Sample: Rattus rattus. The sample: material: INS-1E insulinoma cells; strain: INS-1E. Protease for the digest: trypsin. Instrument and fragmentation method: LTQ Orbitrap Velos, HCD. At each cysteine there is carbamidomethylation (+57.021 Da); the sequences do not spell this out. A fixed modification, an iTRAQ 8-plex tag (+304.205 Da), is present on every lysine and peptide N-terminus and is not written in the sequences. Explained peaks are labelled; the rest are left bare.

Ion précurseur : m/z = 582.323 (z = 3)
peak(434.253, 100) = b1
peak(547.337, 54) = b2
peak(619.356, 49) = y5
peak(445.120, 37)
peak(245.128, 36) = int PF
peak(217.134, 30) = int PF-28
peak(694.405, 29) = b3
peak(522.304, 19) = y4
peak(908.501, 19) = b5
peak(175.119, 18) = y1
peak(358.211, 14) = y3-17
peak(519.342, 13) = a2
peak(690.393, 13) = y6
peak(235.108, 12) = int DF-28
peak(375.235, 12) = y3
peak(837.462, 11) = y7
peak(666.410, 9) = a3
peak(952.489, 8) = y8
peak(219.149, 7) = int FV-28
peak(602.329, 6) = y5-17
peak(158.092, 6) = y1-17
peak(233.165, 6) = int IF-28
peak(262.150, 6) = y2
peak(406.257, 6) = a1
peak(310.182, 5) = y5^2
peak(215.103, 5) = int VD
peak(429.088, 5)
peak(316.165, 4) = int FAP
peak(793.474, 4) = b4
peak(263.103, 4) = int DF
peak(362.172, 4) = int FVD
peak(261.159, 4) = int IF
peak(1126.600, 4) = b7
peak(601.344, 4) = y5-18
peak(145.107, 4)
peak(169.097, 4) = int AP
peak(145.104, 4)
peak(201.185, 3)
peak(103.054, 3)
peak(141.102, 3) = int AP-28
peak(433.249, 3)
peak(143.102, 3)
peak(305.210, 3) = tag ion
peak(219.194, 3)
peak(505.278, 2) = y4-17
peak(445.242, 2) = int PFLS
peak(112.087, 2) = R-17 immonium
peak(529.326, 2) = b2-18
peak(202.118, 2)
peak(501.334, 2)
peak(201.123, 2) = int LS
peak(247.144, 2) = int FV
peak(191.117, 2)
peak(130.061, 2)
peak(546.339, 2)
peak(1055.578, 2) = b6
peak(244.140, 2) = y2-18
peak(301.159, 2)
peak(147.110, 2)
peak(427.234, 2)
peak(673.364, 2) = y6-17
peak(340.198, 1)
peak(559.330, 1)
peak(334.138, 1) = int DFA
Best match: EIFVDFAPFLSR, probability 99%
Molecular formula: C77[13C]7H125N18[15N]O21 | Matched intensity: 87% | Cleavages seen: 11 of 11 | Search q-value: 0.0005 | Residues whose order the peaks leave open: none